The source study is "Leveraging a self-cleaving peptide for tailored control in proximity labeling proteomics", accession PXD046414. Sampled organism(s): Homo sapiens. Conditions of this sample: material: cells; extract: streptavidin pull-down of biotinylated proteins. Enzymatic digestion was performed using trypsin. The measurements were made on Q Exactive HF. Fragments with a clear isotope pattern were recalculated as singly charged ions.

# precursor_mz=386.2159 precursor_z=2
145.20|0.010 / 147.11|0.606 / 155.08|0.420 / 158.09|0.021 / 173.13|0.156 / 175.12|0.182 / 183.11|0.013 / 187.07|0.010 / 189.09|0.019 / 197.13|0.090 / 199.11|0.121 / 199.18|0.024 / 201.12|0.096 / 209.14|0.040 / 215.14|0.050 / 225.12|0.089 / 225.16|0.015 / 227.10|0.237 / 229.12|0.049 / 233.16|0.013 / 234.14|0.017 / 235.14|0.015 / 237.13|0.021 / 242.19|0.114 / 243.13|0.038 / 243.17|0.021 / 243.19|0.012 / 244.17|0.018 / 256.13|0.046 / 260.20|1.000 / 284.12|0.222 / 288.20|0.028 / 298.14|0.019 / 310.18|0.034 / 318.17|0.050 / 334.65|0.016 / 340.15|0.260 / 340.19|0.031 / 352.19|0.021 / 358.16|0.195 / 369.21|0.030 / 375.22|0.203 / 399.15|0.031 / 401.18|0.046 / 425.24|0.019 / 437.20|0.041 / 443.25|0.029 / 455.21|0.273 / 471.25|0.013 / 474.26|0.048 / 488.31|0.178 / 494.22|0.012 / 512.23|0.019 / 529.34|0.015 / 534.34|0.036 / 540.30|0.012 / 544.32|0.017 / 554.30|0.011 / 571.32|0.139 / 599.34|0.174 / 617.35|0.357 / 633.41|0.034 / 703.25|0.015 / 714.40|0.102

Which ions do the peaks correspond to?
147.11 -> y1 | 155.08 -> b2 | 199.11 -> PE-CO internal | 201.12 -> ID-CO internal | 215.14 -> EI-CO internal | 225.12 -> EI-H2O internal | 227.10 -> PE internal | 229.12 -> ID internal | 242.19 -> y2-H2O | 243.13 -> EI internal | 243.17 -> y2-NH3 | 256.13 -> a3 | 260.20 -> y2 | 284.12 -> b3 | 340.15 -> EID-H2O internal | 340.19 -> PEI internal | 358.16 -> EID internal | 375.22 -> y3 | 455.21 -> PEID internal | 471.25 -> EIDI internal | 488.31 -> y4 | 494.22 -> b5-H2O | 512.23 -> b5 | 599.34 -> y5-H2O | 617.35 -> y5 | 714.40 -> y6

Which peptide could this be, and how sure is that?
#1 GPEIDIK, 99%

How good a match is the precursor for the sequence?
The m/z should be 386.2160 in theory, so the error is -0.2 ppm.